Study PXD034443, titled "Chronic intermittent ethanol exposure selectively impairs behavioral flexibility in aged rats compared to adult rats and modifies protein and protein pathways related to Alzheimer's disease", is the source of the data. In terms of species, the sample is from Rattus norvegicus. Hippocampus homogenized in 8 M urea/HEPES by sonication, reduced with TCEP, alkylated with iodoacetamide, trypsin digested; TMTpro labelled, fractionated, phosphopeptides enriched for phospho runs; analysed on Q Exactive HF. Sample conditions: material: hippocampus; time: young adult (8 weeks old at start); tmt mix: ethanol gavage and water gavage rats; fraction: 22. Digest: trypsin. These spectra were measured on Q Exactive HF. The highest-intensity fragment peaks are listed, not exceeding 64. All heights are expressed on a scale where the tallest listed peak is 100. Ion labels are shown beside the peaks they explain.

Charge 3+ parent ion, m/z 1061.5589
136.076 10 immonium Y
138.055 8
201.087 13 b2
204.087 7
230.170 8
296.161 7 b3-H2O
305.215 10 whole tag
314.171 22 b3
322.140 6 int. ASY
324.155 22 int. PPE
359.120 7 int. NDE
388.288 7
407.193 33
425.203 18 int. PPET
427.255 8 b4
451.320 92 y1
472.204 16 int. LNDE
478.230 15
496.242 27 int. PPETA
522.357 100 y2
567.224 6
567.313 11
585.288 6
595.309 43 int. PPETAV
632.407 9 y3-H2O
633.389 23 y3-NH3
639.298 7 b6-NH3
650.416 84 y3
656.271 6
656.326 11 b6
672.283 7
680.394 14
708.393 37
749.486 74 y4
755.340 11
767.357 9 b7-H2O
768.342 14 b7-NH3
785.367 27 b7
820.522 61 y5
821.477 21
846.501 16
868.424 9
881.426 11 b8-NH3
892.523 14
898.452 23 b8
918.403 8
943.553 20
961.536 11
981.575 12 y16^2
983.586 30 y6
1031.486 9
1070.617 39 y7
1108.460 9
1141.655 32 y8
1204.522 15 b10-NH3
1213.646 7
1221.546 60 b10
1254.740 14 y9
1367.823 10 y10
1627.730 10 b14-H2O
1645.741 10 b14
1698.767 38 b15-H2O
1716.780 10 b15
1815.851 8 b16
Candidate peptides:
* EAILNDEIYC[Carbamidomethyl]PPETAVLLASYAVQAK[TMTpro] | confident
Chemical formula: C137[13C]7H229N31[15N]2O45S
Theoretical neutral mass: 3181.6542 Da
Error: +0.2 ppm
Matched intensity: 78%
Bonds covered: 19 of 25
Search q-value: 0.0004
Protein match: Radixin (Rdx, Q5PQK5)
Neutral mass: 3181.655 Da
Order not shown by the fragments: E1-A2, N5-D6, Y9-C10, P11-T14